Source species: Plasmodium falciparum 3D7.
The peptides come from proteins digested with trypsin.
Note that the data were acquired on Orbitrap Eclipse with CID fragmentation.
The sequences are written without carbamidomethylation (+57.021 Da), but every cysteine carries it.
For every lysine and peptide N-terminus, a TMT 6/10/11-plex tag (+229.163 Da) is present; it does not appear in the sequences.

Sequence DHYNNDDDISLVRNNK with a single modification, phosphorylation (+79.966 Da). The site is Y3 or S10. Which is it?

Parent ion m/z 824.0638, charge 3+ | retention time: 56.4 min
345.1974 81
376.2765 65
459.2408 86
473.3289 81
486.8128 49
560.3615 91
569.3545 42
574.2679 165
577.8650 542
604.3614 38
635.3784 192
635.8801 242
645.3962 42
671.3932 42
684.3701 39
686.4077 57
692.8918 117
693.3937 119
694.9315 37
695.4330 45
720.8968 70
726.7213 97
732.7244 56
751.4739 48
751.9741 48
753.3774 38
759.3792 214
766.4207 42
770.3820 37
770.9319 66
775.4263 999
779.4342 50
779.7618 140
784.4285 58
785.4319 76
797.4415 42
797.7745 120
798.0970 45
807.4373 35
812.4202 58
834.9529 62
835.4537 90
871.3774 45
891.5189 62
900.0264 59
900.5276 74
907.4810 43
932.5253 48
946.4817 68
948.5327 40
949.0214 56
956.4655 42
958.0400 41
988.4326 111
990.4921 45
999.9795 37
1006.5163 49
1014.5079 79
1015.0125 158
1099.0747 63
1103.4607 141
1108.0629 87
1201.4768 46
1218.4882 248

S10, not Y3, is consistent with b6 at 988.4326, b7 at 1103.4607 and b8 at 1218.4882. The modified site is S10, giving DHYNNDDDIS[+79.9663]LVRNNK.

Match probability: 99%
Peak annotations:
376.2765  y1
604.3614  y3
486.8128  y6(2+)
684.3701  y9(2+)
345.1974  b1
988.4326  b6
1103.4607  b7
1218.4882  b8
577.8650  y8-98(2+)
635.3784  y9-98(2+)
692.8918  y10-98(2+)
1014.5079  y15-98(2+)
635.8801  y9-98(2+) iso1
693.3937  y10-98(2+) iso1
1015.0125  y15-98(2+) iso1